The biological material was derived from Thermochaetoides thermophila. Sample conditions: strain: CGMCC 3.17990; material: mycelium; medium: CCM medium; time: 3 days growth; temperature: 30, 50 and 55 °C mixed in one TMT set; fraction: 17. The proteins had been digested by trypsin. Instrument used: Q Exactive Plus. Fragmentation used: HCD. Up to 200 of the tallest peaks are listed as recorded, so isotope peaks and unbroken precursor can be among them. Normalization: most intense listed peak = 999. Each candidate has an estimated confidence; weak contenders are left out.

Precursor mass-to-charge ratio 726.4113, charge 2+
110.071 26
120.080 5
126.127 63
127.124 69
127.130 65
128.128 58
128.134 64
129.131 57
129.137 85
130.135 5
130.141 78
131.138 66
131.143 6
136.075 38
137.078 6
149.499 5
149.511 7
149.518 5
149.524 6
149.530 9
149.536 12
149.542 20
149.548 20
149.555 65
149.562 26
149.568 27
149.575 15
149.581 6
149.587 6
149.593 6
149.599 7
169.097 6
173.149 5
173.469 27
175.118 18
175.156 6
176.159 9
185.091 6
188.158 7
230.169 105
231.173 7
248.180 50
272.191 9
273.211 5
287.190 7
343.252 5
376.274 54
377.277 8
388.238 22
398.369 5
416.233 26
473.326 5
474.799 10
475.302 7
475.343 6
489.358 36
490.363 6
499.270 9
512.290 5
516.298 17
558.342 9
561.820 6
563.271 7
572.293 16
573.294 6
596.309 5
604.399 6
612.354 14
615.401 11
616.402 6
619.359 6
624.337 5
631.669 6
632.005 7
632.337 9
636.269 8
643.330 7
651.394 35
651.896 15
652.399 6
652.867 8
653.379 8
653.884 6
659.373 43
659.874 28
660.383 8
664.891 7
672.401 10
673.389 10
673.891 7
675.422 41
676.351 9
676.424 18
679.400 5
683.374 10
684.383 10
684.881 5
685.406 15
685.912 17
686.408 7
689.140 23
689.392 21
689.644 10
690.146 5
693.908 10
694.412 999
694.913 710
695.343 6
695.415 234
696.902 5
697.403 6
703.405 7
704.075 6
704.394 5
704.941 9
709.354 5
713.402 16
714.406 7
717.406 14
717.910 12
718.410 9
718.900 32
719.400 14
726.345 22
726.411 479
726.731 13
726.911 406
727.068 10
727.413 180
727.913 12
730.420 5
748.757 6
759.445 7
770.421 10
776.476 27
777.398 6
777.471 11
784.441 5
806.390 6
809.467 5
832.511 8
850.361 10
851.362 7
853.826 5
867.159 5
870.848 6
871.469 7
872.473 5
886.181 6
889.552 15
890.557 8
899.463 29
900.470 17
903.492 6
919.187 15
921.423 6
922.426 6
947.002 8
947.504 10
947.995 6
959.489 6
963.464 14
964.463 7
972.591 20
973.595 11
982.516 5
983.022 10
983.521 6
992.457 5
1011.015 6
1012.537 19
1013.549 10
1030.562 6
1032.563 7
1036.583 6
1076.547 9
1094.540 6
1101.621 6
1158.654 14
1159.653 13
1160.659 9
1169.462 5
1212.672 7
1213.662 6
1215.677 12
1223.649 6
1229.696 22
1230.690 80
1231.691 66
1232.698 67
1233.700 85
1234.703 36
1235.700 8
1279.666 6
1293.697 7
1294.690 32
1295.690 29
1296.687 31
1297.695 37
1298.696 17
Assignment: (tmt)-GEM(ox)LTGELK(tmt)
Reliability: highly likely
Formula: C57[13C]8H112N12[15N]2O20S | Theoretical neutral mass: 1450.8107 Da | Mass error: -1.8 ppm | Share of listed intensity explained: 69% | Bonds covered: 7 of 8 | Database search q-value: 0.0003
Annotated peaks: tag reporter at 126.127 | tag reporter at 127.124 | tag reporter at 127.130 | tag reporter at 128.128 | tag reporter at 128.134 | tag reporter at 129.131 | tag reporter at 129.137 | tag reporter at 130.135 | tag reporter at 130.141 | tag reporter at 131.138 | tag reporter at 131.143 | tag ion at 230.169 | tag ion iso1 at 231.173 | b1 at 287.190 | y1 at 376.274 | y1 iso1 at 377.277 | a2 at 388.238 | b2 at 416.233 | y2 at 489.358 | y2 iso1 at 490.363 | b3-CH4SO at 499.270 | b3 at 563.271 | b4-CH4SO at 612.354 | y4 at 675.422 | b4 at 676.351 | y4 iso1 at 676.424 | p-CH4SO++ at 694.412 | p-CH4SO++ iso1 at 694.913 | p-CH4SO++ iso2 at 695.415 | b5-CH4SO at 713.402 | b5-CH4SO iso1 at 714.406 | p-H2O++ at 717.406 | p-H2O++ iso1 at 717.910 | p-H2O++ iso2 at 718.410 | p++ at 726.411 | p++ iso1 at 726.911 | p++ iso2 at 727.413 | p++ iso3 at 727.913 | y5-NH3 at 759.445 | b6-CH4SO at 770.421 | y5 at 776.476 | b5 at 777.398 | y6 at 889.552 | y6 iso1 at 890.557 | b7-CH4SO at 899.463 | b7-CH4SO iso1 at 900.470 | b7 at 963.464 | b7 iso1 at 964.463 | y7-CH4SO at 972.591 | y7-CH4SO iso1 at 973.595 | y7 at 1036.583 | b8 at 1076.547